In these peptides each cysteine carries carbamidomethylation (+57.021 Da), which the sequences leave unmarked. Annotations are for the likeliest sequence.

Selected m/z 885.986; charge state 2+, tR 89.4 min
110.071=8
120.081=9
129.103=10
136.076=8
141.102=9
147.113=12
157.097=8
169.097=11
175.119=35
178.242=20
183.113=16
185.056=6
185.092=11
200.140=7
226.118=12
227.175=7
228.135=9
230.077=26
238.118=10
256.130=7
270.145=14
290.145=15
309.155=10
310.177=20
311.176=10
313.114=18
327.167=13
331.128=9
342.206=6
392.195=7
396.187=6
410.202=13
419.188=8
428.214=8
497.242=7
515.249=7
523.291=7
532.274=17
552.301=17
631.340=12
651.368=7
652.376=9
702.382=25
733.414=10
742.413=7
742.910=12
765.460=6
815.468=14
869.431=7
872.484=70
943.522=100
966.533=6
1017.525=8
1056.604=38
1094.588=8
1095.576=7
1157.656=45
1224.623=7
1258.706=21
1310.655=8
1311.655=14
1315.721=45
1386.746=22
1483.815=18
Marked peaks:
ion	m/z
y9	943.522
y8	872.484
y11	1157.656
y13	1315.721
y10	1056.604
y1	175.119
y6	702.382
y14	1386.746
y12	1258.706
y15	1483.815
y4	532.274
b2-H2O	183.113
y2	290.145
y7	815.468
b3-H2O	270.145
int PAGT	327.167
int PAG	226.118
y15 2+ isotope	742.910
y5	631.340
int PA	169.097
int SP	185.092
int SPA-H2O	238.118
y15-H2O 2+	733.414
int PA-CO	141.102
y3	419.188
int SP-CO	157.097
int PAGTT	428.214
y15 2+	742.413
y4-NH3	515.249
int SPA	256.130
Likeliest peptide: VTSPAGTTIAGLAVLEDR
Posterior probability: 0.99
Formula: C76H131N21O27
Matched intensity: 65%
Bonds covered: 15 of 17
Precursor neutral mass: 1769.957 Da

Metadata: The specimen is from Moorella thermoacetica ATCC 39073. Sample conditions: strain: ATCC 39073. Cleaved with trypsin. The instrument in this experiment was Orbitrap Fusion Lumos; ions were fragmented by HCD.